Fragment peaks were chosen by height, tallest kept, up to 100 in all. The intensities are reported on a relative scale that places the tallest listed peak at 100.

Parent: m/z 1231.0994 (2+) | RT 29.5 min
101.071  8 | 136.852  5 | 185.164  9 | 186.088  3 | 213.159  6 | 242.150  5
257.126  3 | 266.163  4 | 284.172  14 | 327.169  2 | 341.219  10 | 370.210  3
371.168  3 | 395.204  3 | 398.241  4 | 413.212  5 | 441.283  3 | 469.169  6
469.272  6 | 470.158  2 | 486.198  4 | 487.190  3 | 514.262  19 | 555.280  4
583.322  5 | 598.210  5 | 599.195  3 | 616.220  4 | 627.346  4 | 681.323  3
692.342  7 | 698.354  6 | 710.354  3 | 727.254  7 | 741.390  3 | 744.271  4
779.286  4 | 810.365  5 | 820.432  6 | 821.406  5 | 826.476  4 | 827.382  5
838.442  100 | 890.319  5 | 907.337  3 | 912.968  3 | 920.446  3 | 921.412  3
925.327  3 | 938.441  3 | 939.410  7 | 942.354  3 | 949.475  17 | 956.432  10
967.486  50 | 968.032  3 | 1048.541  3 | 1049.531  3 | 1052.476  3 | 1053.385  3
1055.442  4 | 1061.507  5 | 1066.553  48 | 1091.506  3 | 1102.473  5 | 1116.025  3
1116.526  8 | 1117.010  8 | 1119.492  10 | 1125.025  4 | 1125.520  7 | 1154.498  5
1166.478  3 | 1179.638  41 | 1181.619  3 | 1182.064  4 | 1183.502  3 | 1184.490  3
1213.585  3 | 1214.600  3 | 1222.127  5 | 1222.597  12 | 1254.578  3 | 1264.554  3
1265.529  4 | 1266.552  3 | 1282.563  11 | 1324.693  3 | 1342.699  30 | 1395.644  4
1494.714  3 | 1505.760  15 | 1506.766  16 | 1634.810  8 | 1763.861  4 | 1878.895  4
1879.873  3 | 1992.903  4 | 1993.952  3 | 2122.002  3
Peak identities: 284.172 (y_2+); 413.212 (y_3+); 514.262 (y_4+); 627.346 (y_5+); 741.390 (y_6+); 838.442 (y_7+); 967.486 (y_8+); 1066.553 (y_9+); 1179.638 (y_10+); 1342.699 (y_11+); 1505.760 (y_12+); 1634.810 (y_13+); 1763.861 (y_14+); 1878.895 (y_15+); 1992.903 (y_16+); 1125.025 (y_19++); 213.159 (b_2+); 341.219 (b_3+); 398.241 (b_4+); 469.272 (b_5+); 583.322 (b_6+); 698.354 (b_7+); 827.382 (b_8+); 956.432 (b_9+); 1119.492 (b_10+); 1282.563 (b_11+); 1395.644 (b_12+); 1494.714 (b_13+); 266.163 (y_2-H2O+); 395.204 (y_3-H2O+); 820.432 (y_7-H2O+); 821.406 (y_7-NH3+); 949.475 (y_8-H2O+); 1048.541 (y_9-H2O+); 1049.531 (y_9-NH3+); 1324.693 (y_11-H2O+); 1052.476 (y_18-NH3++); 1116.025 (y_19-H2O++); 681.323 (b_7-NH3+); 810.365 (b_8-NH3+); 939.410 (b_9-NH3+); 1102.473 (b_10-NH3+); 1264.554 (b_11-H2O+); 1265.529 (b_11-NH3+); 185.164 (a_2+); 441.283 (a_5+); 1091.506 (a_10+); 1222.597 (precursor-NH3++); 186.088 (int(QG)); 242.150 (int(LQ)); 257.126 (int(QGA)); 370.210 (int(LQGA)); 371.168 (int(QGAN)); 555.280 (int(PNITE)); 692.342 (int(PNITEH)); 101.071 (Q immonium); 1116.526 (y_19-H2O++ 13C); 1125.520 (y_19++ 13C); 1506.766 (y_12+ 13C)
Possible peptides:
1. VLQGANDEEYYIVEPNITEHK - 0.99
Modified residues: none | Molecular formula: C109H165N27O38 | Calculated monoisotopic mass: 2460.1809 Da | Error: +1.4 ppm | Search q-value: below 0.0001 | Source protein: Nucleotide sugar dehydrogenase (Celly_1356, F0RHE2) | Residues: 339-359 | Precursor neutral mass: 2460.184 Da | Residues the ladder does not order: V1-L2, H20-K21

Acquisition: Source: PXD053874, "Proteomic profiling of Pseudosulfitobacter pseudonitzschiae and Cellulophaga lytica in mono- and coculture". Organisms in this study: Cellulophaga lytica and Pseudosulfitobacter pseudonitzschiae. Sample conditions: material: cells from agar colonies; medium: RMAR agar (1.2% agar). The digesting enzyme was trypsin. Acquired on Orbitrap Exploris 480 with HCD.